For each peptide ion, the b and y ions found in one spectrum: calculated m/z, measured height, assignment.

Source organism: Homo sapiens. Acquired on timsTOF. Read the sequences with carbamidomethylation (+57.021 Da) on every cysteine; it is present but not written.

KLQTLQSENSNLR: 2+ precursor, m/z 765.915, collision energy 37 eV
- [489.278,321] = y4
- [584.377,714] = b5
- [603.321,856] = y5
- [712.435,428] = b6
- [732.363,999] = y6
- [819.396,642] = y7
- [928.510,500] = b8
- [947.454,773] = y8
- [1060.538,535] = y9
- [1129.585,321] = b10
- [1161.586,333] = y10
- [1243.628,714] = b11
- [1289.644,535] = y11
- [1402.729,892] = y12

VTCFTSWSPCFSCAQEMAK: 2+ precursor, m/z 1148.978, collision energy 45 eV
- [478.233,351] = y4
- [508.222,523] = b4
- [606.292,250] = y5
- [609.270,398] = b5
- [677.329,687] = y6
- [696.302,835] = b6
- [882.381,242] = b7
- [924.391,523] = y8
- [969.413,999] = b8
- [1226.497,515] = b10
- [1328.543,258] = y11
- [1373.565,437] = b11
- [1415.575,468] = y12
- [1688.687,226] = y14
- [1691.665,656] = b14

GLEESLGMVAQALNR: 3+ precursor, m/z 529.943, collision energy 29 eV
- [289.162,999] = y2
- [402.246,697] = y3
- [429.198,823] = b4
- [473.283,722] = y4
- [601.342,730] = y5
- [629.314,588] = b6
- [672.379,739] = y6
- [686.336,420] = b7
- [771.447,739] = y7
- [817.376,613] = b8
- [902.488,907] = y8
- [916.444,588] = b9
- [959.509,814] = y9

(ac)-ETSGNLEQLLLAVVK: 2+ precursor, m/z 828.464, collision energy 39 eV
- [246.181,542] = y2
- [273.108,233] = b2
- [345.250,320] = y3
- [360.140,999] = b3
- [416.287,416] = y4
- [529.371,167] = y5
- [531.205,172] = b5
- [642.455,390] = y6
- [644.289,375] = b6
- [755.539,243] = y7
- [773.331,472] = b7
- [883.598,320] = y8
- [1012.640,264] = y9
- [1014.474,269] = b9
- [1125.724,167] = y10
- [1127.558,188] = b10
- [1239.767,314] = y11
- [1240.642,243] = b11
- [1296.789,294] = y12
- [1311.679,233] = b12
- [1383.821,446] = y13

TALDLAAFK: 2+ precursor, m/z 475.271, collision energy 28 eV
- [286.176,298] = b3
- [294.181,273] = y2
- [365.218,397] = y3
- [401.203,239] = b4
- [436.255,195] = y4
- [514.287,251] = b5
- [549.340,589] = y5
- [585.324,720] = b6
- [656.361,192] = b7
- [664.366,999] = y6
- [777.451,884] = y7
- [803.430,205] = b8
- [848.488,456] = y8

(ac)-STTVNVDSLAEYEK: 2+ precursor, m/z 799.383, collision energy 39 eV
- [276.155,134] = y2
- [332.145,426] = b3
- [431.214,487] = b4
- [439.219,223] = y3
- [545.257,439] = b5
- [568.261,178] = y4
- [639.298,977] = y5
- [644.325,468] = b6
- [752.383,318] = y6
- [759.352,207] = b7
- [839.415,130] = y7
- [846.384,95] = b8
- [954.441,999] = y8
- [1030.505,207] = b10
- [1053.510,398] = y9
- [1159.548,360] = b11
- [1167.553,538] = y10
- [1266.621,245] = y11
- [1367.669,105] = y12

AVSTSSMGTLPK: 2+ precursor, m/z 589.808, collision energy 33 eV
- [721.319,389] = b8
- [733.391,632] = y7
- [820.423,761] = y8
- [822.366,454] = b9
- [935.450,783] = b10
- [1008.503,999] = y10
- [1032.503,346] = b11

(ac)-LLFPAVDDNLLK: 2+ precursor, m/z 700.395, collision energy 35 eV
- [260.197,281] = y2
- [269.186,194] = b2
- [373.281,171] = y3
- [416.254,211] = b3
- [487.324,180] = y4
- [513.307,197] = b4
- [602.351,127] = y5
- [717.378,180] = y6
- [816.446,301] = y7
- [887.483,182] = y8
- [984.536,999] = y9
- [1131.604,139] = y10
- [1244.688,171] = y11

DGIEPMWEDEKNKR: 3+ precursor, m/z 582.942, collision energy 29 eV
- [286.140,221] = b3
- [459.736,117] = y7(2+)
- [512.235,115] = b5
- [545.352,138] = y4
- [552.775,290] = y8(2+)
- [618.296,246] = y9(2+)
- [666.822,999] = y10(2+)
- [674.394,183] = y5
- [731.343,494] = y11(2+)
- [789.421,284] = y6
- [918.464,144] = y7
- [1104.543,127] = y8
- [1235.584,65] = y9

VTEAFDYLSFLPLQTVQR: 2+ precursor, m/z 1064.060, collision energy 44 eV
- [303.178,749] = y2
- [401.203,840] = b4
- [503.294,454] = y4
- [548.271,783] = b5
- [631.352,670] = y5
- [663.298,738] = b6
- [744.436,340] = y6
- [826.362,465] = b7
- [841.489,999] = y7
- [939.446,443] = b8
- [954.573,749] = y8
- [1026.478,477] = b9
- [1101.641,999] = y9
- [1173.546,988] = b10
- [1188.674,976] = y10
- [1286.630,352] = b11
- [1301.758,477] = y11
- [1464.821,693] = y12
- [1496.767,443] = b13